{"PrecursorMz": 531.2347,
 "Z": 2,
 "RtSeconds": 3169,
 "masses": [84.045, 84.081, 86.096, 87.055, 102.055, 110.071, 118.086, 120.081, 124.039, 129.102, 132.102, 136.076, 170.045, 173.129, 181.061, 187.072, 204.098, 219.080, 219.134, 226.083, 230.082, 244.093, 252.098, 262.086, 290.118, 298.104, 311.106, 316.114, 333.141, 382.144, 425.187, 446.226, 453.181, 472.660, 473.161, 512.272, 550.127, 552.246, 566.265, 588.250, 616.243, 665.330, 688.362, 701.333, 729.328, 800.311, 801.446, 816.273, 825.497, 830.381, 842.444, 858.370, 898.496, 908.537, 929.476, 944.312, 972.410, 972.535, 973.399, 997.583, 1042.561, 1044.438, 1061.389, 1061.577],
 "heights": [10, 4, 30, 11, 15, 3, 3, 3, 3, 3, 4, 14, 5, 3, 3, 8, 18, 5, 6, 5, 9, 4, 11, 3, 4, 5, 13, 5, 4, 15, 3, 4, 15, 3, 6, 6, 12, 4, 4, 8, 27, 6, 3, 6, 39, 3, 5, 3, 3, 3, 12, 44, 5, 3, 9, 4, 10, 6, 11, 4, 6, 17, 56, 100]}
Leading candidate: YM(+15.99)AAYIENA [firm]
PTMs: oxidation on M2; Elemental formula: C47H68N10O16S; Theoretical neutral mass: 1060.4535 Da; Error: +1.2 ppm; Backbone bonds with an ion: 7 of 8; Order not fixed by the main ion series: Y1-M2
Annotated peaks: y2 = 204.098 | y3 = 333.141 | y4 = 446.226 | b2 = 311.106 | b3 = 382.144 | b4 = 453.181 | b5 = 616.243 | b6 = 729.328 | b7 = 858.370 | b8 = 972.410 | y2-NH3 = 187.072 | y3-NH3 = 316.114 | b5-CH4SO = 552.246 | b6-CH4SO = 665.330 | a4 = 425.187 | a5 = 588.250 | a6 = 701.333 | a7 = 830.381 | int(M(+15.99)AA) = 290.118 | Imm-E-H2O = 84.045 | Imm-L/I = 86.096 | Imm-N = 87.055 | Imm-E = 102.055 | Imm-Y = 136.076

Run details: This sample is of Homo sapiens origin. Sample details: run type: fraction series; strain: SK-N-MC expressing HLA-A*02:01; material: cells; health: Ewing sarcoma; treatment: untreated; extract: HLA class I peptides (bb7.2 immunoprecipitation); fraction: 8. Protease treatment was omitted before the peptides were measured. Acquisition was done on Orbitrap Fusion.